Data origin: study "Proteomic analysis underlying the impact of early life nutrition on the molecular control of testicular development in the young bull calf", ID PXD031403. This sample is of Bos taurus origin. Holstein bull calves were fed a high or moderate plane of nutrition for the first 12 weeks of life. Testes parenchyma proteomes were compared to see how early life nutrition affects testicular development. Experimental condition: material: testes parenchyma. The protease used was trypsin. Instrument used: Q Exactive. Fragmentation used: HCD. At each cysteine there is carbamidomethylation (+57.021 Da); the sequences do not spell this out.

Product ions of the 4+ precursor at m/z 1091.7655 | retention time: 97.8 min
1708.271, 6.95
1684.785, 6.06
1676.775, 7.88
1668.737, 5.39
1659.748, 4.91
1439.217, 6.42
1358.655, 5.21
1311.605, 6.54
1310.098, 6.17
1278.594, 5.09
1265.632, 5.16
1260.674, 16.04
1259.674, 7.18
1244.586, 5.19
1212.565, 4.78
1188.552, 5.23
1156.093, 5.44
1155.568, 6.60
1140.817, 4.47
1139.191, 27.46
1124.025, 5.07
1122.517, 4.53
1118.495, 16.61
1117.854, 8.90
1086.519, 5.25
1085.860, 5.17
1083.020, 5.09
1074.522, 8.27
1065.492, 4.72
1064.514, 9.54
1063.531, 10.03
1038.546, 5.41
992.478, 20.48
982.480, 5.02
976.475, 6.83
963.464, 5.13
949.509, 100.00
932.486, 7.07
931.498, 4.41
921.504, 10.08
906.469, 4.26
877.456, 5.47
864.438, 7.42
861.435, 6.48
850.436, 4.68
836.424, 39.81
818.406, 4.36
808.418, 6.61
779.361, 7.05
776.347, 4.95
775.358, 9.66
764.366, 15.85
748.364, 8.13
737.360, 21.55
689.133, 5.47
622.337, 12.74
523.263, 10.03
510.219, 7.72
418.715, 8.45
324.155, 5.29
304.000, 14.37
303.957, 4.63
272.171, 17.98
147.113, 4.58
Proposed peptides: {"HSNALVDVLPPEADSSIMMLTSDQKPDVM(ox)YADIGGM(ox)DIQK": 0.85}
Modified residues: oxidation on M29 and oxidation on M36; Chemical formula: C185H299N47O66S4; Calculated monoisotopic mass: 4363.0368 Da; Error: -0.9 ppm; Share of listed intensity explained: 54%; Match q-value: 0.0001; Source protein: 26S proteasome regulatory subunit 6B (PSMC4, Q3T030); Neutral mass: 4363.033 Da; Stretches of unproven order: H1-L5, P11-I17, M19-L20, T21-D23, Q24-K25, P26-A31, G34-Q39
Identified fragments: 147.113 (y1), 324.155 (PPE internal), 418.715 (b8²⁺), 510.219 (PPEAD internal), 523.263 (b5), 622.337 (b6), 737.360 (b7), 764.366 (y7), 818.406 (b8-H2O), 836.424 (b8), 864.438 (b17-H2O²⁺), 877.456 (y8), 931.498 (b9-H2O), 932.486 (b9-NH3), 949.509 (b9), 992.478 (y9), 1122.517 (y20²⁺), 1139.191 (y31³⁺), 1212.565 (b23²⁺), 1244.586 (y22²⁺), 1310.098 (y23²⁺), 1659.748 (y30²⁺), 1684.785 (y15), 1708.271 (y31²⁺)